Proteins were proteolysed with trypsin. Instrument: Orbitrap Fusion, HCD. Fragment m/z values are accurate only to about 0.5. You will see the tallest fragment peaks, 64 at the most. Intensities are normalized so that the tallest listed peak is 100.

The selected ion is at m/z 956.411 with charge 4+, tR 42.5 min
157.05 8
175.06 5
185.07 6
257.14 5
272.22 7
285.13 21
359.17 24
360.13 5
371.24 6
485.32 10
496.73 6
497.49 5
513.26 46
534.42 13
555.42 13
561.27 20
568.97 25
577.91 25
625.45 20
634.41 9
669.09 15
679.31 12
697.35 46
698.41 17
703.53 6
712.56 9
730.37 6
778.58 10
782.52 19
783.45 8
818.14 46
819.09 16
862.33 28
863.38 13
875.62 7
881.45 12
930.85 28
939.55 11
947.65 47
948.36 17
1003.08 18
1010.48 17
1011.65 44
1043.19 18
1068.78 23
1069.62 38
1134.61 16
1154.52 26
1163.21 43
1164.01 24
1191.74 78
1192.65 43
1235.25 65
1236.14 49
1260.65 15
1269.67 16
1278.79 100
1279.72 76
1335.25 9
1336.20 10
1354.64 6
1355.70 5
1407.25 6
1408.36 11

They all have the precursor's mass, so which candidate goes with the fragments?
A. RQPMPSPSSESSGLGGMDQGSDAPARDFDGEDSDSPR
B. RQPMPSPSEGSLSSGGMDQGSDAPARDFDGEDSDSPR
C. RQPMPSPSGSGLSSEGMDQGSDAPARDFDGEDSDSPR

Final answer: B, RQPMPSPSEGSLSSGGMDQGSDAPARDFDGEDSDSPR.

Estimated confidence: 99%
Identified fragments:
157.05: y1-H2O
175.06: y1
272.22: y2
285.13: b2
359.17: y3
360.13: y3 13C
513.26: b4
534.42: b10++
561.27: y5
577.91: b11++
634.41: b12++
679.31: b6-H2O
697.35: b6
698.41: b6 13C
778.58: b16++
782.52: y14++
818.14: y15++
862.33: y8
875.62: y16++
881.45: b8
947.65: y18++
1010.48: b9
1011.65: y19++
1068.78: y20++
1134.61: y21++
1154.52: b11
1163.21: y22++
1191.74: y23++
1235.25: y24++
1269.67: y25-H2O++
1278.79: y25++
1335.25: y26++
1354.64: b13
1355.70: b13 13C
1407.25: y28++